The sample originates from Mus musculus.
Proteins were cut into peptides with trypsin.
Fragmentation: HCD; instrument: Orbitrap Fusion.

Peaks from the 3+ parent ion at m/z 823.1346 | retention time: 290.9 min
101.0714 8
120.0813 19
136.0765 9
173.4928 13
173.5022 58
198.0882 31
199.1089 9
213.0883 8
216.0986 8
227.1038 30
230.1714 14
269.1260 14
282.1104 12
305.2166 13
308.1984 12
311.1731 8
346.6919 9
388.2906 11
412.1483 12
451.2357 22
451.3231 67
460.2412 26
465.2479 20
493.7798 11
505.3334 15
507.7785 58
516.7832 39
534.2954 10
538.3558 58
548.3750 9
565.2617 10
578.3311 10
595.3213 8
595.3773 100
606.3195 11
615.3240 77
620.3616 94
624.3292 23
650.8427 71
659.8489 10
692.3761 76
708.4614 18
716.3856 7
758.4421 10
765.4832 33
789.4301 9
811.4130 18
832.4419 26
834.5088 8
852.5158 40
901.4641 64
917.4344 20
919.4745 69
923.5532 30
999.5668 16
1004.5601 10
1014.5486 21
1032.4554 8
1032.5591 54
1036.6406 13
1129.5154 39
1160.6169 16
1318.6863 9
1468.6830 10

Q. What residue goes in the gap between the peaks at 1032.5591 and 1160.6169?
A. They sit 128.0578 apart, and that matches glutamine (Q) (residue mass 128.0586).

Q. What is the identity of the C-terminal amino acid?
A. Lysine, i.e. K.

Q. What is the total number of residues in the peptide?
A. 19 amino acid residues.

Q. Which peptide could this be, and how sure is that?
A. (+304.21)-SIDPDSIQSALLASGLGSK(+304.21) (near certain)

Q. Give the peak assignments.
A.
  101.0714 immonium Q
  198.0882 int QS-H2O
  213.0883 int DP
  216.0986 int QS
  305.2166 cleaved tag
  451.3231 y1
  505.3334 b2
  538.3558 y2
  595.3773 y3
  620.3616 b3
  708.4614 y4
  765.4832 y5
  832.4419 b5
  834.5088 y6-H2O
  852.5158 y6
  901.4641 b6-H2O
  919.4745 b6
  923.5532 y7
  1004.5601 a7
  1014.5486 b7-H2O
  1032.5591 b7
  1036.6406 y8
  1160.6169 b8
  1318.6863 b10